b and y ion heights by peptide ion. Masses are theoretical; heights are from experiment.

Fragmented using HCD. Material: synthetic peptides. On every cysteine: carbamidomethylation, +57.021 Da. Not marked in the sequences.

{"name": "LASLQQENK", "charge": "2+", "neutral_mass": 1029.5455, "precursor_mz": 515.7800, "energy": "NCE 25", "mz_values": [147.113, 185.128, 261.156, 272.160, 323.661, 380.203, 385.245, 390.198, 423.719, 459.238, 513.303, 518.257, 641.362, 646.315, 759.400, 770.404, 846.432, 917.469], "intensity_values": [70, 939, 130, 230, 40, 40, 40, 70, 260, 100, 40, 180, 20, 320, 150, 20, 999, 240], "ion": ["y1", "b2", "y2", "b3", "y5++", "y6++", "b4", "y3", "y7++", "y8++", "b5", "y4", "b6", "y5", "y6", "b7", "y7", "y8"]}

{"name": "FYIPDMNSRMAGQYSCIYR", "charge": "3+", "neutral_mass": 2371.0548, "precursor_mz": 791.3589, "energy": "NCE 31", "mz_values": [175.119, 311.139, 338.182, 698.329, 746.345, 803.367, 861.392, 868.887, 926.400, 974.927, 1031.469, 1046.472, 1113.000, 1117.510, 1248.550], "intensity_values": [50, 320, 10, 20, 20, 30, 30, 220, 80, 999, 130, 10, 20, 10, 20], "ion": ["y1", "b2", "y2", "y5", "y12++", "y13++", "y6", "y14++", "y15++", "y16++", "y17++", "y8", "y18++", "y9", "y10"]}

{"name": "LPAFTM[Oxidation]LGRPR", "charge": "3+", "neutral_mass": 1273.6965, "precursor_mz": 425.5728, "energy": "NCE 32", "mz_values": [175.119, 211.144, 272.172, 299.693, 373.211, 423.734, 485.294, 497.269, 532.787, 581.313, 598.378], "intensity_values": [52, 65, 78, 26, 26, 143, 52, 610, 999, 311, 39], "ion": ["y1", "b2", "y2", "y5++", "y6++", "y7++", "y4", "y8++", "y9++", "y10++", "y5"]}

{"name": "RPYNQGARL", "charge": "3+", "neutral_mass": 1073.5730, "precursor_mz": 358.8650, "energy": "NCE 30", "mz_values": [132.102, 254.161, 288.203, 359.240, 416.262, 417.224, 531.267, 544.320, 787.385], "intensity_values": [210, 999, 370, 699, 799, 360, 360, 150, 40], "ion": ["y1", "b2", "y2", "y3", "y4", "b3", "b4", "y5", "b7"]}

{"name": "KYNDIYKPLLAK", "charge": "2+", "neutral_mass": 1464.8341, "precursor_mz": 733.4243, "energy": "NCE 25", "mz_values": [218.150, 521.235, 541.371, 634.320, 660.372, 669.377, 797.383, 832.529, 945.613, 1174.683], "intensity_values": [200, 200, 400, 200, 200, 999, 200, 400, 200, 400], "ion": ["y2", "b4", "y5", "b5", "b11++", "y11++", "b6", "y7", "y8", "y10"]}

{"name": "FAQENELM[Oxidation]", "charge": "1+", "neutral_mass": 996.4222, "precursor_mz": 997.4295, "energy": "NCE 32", "mz_values": [166.053, 219.113, 279.137, 347.171, 476.214, 522.223, 590.257, 651.265, 719.299, 779.324, 832.384], "intensity_values": [839, 330, 999, 689, 450, 190, 270, 50, 589, 50, 100], "ion": ["y1", "b2", "y2", "b3", "b4", "y4", "b5", "y5", "b6", "y6", "b7"]}

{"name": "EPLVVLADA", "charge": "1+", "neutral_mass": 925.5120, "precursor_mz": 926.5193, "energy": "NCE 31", "mz_values": [205.082, 227.103, 276.119, 340.187, 389.203, 439.255, 488.271, 538.324, 651.408, 722.445], "intensity_values": [75, 75, 94, 471, 75, 999, 75, 942, 377, 113], "ion": ["y2", "b2", "y3", "b3", "y4", "b4", "y5", "b5", "b6", "b7"]}

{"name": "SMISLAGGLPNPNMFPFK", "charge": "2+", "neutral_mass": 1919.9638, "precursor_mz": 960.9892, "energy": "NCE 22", "mz_values": [147.113, 219.080, 332.164, 391.234, 419.196, 532.280, 538.302, 603.317, 660.339, 717.360, 751.895, 795.411, 830.444, 851.953, 880.439, 994.482, 1041.540, 1091.534, 1204.618, 1261.640, 1318.661, 1383.676, 1389.698, 1502.782, 1530.744], "intensity_values": [10, 10, 10, 180, 30, 60, 90, 100, 40, 110, 30, 50, 280, 40, 100, 20, 20, 999, 70, 130, 400, 50, 220, 10, 80], "ion": ["y1", "b2", "b3", "y3", "b4", "b5", "y4", "b6", "b7", "b8", "y14++", "y15++", "b9", "y16++", "y7", "y8", "b11", "y9", "y10", "y11", "y12", "b14", "y13", "y14", "b15"]}

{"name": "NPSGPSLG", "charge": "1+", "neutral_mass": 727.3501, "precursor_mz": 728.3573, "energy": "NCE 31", "mz_values": [189.123, 212.103, 299.135, 356.156, 373.208, 430.230, 517.262, 540.241, 614.314, 653.325], "intensity_values": [120, 699, 170, 110, 999, 529, 90, 150, 999, 310], "ion": ["y2", "b2", "b3", "b4", "y4", "y5", "y6", "b6", "y7", "b7"]}

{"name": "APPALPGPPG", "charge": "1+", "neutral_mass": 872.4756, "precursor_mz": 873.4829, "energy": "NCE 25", "mz_values": [169.097, 266.150, 270.145, 327.166, 337.187, 424.219, 450.271, 537.303, 547.324, 604.345, 701.398, 705.393, 802.446], "intensity_values": [20, 20, 180, 20, 60, 999, 340, 80, 50, 110, 30, 40, 60], "ion": ["b2", "b3", "y3", "y4", "b4", "y5", "b5", "y6", "b6", "b7", "b8", "y8", "y9"]}